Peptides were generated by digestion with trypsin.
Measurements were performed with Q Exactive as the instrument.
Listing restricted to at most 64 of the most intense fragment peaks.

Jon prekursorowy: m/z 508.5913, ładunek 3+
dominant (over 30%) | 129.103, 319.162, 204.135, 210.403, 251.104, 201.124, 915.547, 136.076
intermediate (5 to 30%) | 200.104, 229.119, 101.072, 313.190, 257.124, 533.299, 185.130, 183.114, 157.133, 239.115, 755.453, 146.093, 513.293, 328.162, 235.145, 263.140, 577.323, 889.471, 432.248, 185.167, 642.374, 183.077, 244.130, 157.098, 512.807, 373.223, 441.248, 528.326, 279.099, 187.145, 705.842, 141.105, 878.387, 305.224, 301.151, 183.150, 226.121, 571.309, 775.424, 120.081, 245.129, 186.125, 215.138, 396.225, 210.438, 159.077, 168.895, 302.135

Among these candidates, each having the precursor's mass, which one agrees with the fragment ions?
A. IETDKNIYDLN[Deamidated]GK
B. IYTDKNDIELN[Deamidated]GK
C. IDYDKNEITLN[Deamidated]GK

Result: C, IDYDKNEITLN[Deamidated]GK.

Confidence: 0.99
Peak assignments: 129.103 [y1-H2O+]; 136.076 [imm(Y)]; 186.125 [y2-H2O+]; 201.124 [a2+]; 204.135 [y2+]; 229.119 [b2+]; 301.151 [y3-H2O+]; 302.135 [y3-NH3+]; 319.162 [y3+]; 432.248 [y4+]; 533.299 [y5+]; 705.842 [y12++]; 775.424 [y7+]; 878.387 [b7+]; 889.471 [y8+]